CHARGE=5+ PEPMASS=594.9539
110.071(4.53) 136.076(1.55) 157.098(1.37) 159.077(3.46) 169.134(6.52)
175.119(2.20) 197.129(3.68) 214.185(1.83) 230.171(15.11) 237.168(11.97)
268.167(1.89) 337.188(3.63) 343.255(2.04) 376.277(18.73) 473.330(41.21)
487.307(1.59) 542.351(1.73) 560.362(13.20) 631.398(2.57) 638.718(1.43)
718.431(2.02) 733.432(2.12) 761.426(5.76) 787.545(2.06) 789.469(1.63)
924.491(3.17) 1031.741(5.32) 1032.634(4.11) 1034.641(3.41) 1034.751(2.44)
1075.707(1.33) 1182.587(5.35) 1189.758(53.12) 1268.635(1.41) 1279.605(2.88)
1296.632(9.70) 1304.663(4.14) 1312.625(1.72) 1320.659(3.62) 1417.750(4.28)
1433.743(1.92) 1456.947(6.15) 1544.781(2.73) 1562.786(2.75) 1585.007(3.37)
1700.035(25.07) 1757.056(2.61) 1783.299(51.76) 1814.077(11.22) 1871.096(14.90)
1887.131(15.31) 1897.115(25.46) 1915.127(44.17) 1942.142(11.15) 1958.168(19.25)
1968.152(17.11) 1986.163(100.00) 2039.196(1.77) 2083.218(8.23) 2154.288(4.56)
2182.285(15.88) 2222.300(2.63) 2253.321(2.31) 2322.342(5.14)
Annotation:
376.277,y1
473.330,y2
237.168,y2 2+
560.362,y3
631.398,y4
718.431,y5
789.469,y6
343.255,b1
787.545,b3
1456.947,b7
1585.007,b8
1700.035,b9
1757.056,b10
1814.077,b11
1915.127,b12
1986.163,b13
2083.218,b14
2182.285,b15
2253.321,b16
542.351,y3-H2O
1897.115,b12-H2O
1968.152,b13-H2O
2322.342,b17-H2O
1887.131,a12
1958.168,a13
2154.288,a15
159.077,int(GT)
169.134,int(PV-CO)
197.129,int(PV)
268.167,int(APV)
230.171,intact tag
Proposed peptide: [TMT6plex]-LK[TMT6plex]SPSQK[TMT6plex]QDGGTAPVASASPK[TMT6plex]
Est. probability: 99%
PTMs: a TMT 6/10/11-plex tag on the N-terminus, a TMT 6/10/11-plex tag on K2, a TMT 6/10/11-plex tag on K7 and a TMT 6/10/11-plex tag on K21
Error: +0.3 ppm
Intensity explained: 66%
Neutral mass: 2969.733 Da
Order not fixed by the main ion series: K2-S3, P4-K7

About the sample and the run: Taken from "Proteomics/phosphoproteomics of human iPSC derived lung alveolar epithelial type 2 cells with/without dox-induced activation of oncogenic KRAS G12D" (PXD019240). Material from Homo sapiens was analysed. Enzyme used for proteolysis: trypsin. The mass spectrometer used for acquisition was Q Exactive HF-X. The peak lists were processed by MaxQuant, which moves fragments of known charge to their 1+ m/z.